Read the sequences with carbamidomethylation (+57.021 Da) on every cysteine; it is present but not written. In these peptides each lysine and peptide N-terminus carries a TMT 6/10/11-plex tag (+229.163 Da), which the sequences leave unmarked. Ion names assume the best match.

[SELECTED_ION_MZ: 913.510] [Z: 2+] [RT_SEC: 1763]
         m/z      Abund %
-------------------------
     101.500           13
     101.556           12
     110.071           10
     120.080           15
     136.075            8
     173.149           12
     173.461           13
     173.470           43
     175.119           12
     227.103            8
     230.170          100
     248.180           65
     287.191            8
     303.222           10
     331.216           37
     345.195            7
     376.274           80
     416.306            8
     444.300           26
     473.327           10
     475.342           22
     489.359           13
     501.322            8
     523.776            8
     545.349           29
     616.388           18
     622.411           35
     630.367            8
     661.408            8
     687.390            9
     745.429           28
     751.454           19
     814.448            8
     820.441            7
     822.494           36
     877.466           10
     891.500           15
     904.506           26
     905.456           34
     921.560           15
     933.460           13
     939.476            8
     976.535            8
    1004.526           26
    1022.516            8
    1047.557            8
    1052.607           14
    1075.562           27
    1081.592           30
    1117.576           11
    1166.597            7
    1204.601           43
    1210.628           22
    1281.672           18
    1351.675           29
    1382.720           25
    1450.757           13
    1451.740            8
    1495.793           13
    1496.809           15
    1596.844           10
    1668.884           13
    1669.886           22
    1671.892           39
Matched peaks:
m/z 376.27: y1+ +K
m/z 475.34: y2+ +V
m/z 622.41: y3+ +F
m/z 751.45: y4+ +E
m/z 822.49: y5+ +A
m/z 921.56: y6+ +V
m/z 1081.59: y7+ +C
m/z 1210.63: y8+ +E
m/z 1281.67: y9+ +A
m/z 1382.72: y10+ +T
m/z 1495.79: y11+ +L
m/z 331.22: b1+ +T
m/z 444.30: b2+ +L
m/z 545.35: b3+ +T
m/z 616.39: b4+ +A
m/z 745.43: b5+ +E
m/z 905.46: b6+ +C
m/z 1004.53: b7+ +V
m/z 1075.56: b8+ +A
m/z 1204.60: b9+ +E
m/z 1351.68: b10+ +F
m/z 1450.76: b11+ +V
m/z 303.22: a1+
m/z 416.31: a2+
m/z 877.47: a6+
m/z 976.54: a7+
m/z 904.51: parent-H2O++
m/z 120.08: immonium F
m/z 230.17: tag ion
m/z 1496.81: y11+ isotope
Best candidate: TLTAECVAEFVK
Chance of being right: 99%
Modified residues: only the fixed ones; Monoisotopic mass: 1825.0061 Da; Explained intensity: 64%; Cleavages seen: 11 of 11; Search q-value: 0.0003; Protein match: AAA+ ATPase domain-containing protein (CTHT_0074170, G0SI18)

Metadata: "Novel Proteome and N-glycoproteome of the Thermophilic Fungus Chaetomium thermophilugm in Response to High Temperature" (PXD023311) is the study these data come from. Taxon: Thermochaetoides thermophila. Recorded for this sample: strain: CGMCC 3.17990; material: mycelium; medium: CCM medium; time: 3 days growth; temperature: 30, 50 and 55 °C mixed in one TMT set; fraction: 4. Proteolysis was carried out with trypsin. Acquired on Q Exactive Plus with HCD.